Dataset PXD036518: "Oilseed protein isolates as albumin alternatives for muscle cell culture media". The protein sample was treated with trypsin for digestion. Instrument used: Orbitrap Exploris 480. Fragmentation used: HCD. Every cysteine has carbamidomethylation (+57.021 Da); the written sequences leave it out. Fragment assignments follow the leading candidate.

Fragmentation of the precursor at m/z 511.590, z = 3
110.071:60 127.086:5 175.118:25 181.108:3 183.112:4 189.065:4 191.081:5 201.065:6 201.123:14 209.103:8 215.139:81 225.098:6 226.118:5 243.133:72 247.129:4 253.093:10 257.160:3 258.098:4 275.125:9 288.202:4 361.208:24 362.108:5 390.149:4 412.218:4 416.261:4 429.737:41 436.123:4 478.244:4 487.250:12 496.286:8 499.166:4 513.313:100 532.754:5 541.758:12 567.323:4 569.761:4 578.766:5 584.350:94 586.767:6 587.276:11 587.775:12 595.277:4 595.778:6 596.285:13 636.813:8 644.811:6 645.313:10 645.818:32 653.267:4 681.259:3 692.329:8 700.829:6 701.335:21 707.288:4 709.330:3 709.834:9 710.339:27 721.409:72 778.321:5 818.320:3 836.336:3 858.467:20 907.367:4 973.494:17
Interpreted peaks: 175.118 -> y1+; 288.202 -> y2+; 416.261 -> y3+; 513.313 -> y4+; 257.160 -> y4++; 584.350 -> y5+; 721.409 -> y6+; 361.208 -> y6++; 858.467 -> y7+; 429.737 -> y7++; 973.494 -> y8+; 487.250 -> y8++; 596.285 -> y9++; 645.818 -> y10++; 710.339 -> y11++; 243.133 -> b2+; 496.286 -> y4-NH3+; 567.323 -> y5-NH3+; 478.244 -> y8-H2O++; 587.276 -> y9-H2O++; 587.775 -> y9-NH3++; 636.813 -> y10-H2O++; 701.335 -> y11-H2O++; 215.139 -> a2+; 181.108 -> int. HA-CO; 209.103 -> int. HA; 225.098 -> int. DH-CO; 226.118 -> int. PQ; 247.129 -> int. HH-CO; 253.093 -> int. DH; 275.125 -> int. HH; 390.149 -> int. DHH; 110.071 -> immonium H
Peptide call: IEVW[+31.9898]DHHAPQLR 0.90
Elemental formula: C68H101N21O20 | Monoisotopic mass: 1531.7532 Da | Cleavages seen: 11 of 11 | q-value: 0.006 | Measured neutral mass: 1531.748 Da | Stretches of unproven order: none